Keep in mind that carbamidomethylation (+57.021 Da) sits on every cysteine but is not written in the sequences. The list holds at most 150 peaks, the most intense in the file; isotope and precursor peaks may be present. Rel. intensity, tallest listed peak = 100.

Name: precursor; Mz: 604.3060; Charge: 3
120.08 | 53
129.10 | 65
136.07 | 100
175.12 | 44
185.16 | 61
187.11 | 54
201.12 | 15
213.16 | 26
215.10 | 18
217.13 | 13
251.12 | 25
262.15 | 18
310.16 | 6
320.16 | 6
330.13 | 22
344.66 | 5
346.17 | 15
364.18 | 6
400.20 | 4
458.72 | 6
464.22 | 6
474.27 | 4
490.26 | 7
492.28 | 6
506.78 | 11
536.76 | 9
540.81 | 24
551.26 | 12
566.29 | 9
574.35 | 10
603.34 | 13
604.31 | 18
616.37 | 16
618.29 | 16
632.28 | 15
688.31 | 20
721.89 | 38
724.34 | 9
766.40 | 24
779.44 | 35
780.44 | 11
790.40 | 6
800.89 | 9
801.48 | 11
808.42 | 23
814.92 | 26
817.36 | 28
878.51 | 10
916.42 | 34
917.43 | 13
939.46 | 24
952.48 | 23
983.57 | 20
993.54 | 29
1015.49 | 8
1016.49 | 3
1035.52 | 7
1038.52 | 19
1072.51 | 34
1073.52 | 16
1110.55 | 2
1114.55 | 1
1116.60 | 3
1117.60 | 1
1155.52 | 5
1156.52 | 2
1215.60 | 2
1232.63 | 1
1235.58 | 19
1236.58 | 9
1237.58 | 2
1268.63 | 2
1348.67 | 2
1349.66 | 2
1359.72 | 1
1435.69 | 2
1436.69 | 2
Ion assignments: 136.07 -> imm. Y | 175.12 -> y1 | 185.16 -> a2 | 213.16 -> b2 | 320.16 -> internal-YGV | 344.66 -> y6++ | 346.17 -> internal-LYS-H2O | 364.18 -> internal-LYS | 458.72 -> y8++ | 464.22 -> y4 | 536.76 -> y10++ | 551.26 -> y5 | 604.31 -> p+++ | 618.29 -> y11++ | 688.31 -> y6 | 817.36 -> y7 | 916.42 -> y8 | 917.43 -> y8 M+1 | 1015.49 -> y9 | 1016.49 -> y9 M+1 | 1072.51 -> y10 | 1073.52 -> y10 M+1 | 1235.58 -> y11 | 1236.58 -> y11 M+1 | 1237.58 -> y11 M+2 | 1348.67 -> y12 | 1349.66 -> y12 M+1 | 1435.69 -> y13 | 1436.69 -> y13 M+1
Hits:
* VLYSLYGVVEHSGTMR (near certain)
PTMs: none; Calculated mass: 1809.9084 Da; Mass error: -6.7 ppm; Matched intensity: 41%; Bond coverage: 12 of 15; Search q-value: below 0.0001; Protein: Ubiquitin carboxyl-terminal hydrolase 16 (USP16, Q9Y5T5); Residues: 740-755; Protein's organism: Homo sapiens

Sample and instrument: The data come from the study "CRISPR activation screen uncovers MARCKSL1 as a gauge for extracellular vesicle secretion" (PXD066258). Taxon: Homo sapiens. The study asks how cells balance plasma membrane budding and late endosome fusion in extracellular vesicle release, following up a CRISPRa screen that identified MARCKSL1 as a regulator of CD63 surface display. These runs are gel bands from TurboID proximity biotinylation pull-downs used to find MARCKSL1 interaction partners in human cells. TurboID streptavidin pull-down gel bands; reduction, alkylation, in-gel trypsin digestion. Protease used: trypsin. Precursor fragmentation: HCD.